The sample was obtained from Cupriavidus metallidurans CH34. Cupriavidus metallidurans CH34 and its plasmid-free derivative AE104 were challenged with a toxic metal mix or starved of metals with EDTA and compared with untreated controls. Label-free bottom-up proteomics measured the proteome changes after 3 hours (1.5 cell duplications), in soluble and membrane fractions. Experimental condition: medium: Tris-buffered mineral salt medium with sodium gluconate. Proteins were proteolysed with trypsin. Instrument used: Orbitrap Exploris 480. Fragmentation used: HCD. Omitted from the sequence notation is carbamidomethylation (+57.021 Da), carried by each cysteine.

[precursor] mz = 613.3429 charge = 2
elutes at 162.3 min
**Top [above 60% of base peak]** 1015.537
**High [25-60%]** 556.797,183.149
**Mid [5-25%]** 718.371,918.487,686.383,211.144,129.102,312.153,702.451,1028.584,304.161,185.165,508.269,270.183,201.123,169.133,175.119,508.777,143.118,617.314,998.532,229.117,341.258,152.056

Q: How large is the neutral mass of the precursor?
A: 1224.671 Da, obtained as 2 × (m/z − 1.00728).

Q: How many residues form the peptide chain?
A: 11 residues long.

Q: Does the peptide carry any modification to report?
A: No reportable modification.

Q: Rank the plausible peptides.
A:
1. LPPSLTALEER	99%

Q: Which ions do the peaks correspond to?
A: 175.119 is y1 | 304.161 is y2 | 718.371 is y6 | 918.487 is y8 | 1015.537 is y9 | 508.269 is y9^2 | 556.797 is y10^2 | 211.144 is b2 | 183.149 is a2 | 201.123 is internal SL

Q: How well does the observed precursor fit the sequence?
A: We calculate m/z 613.3430, so the error is -0.1 ppm.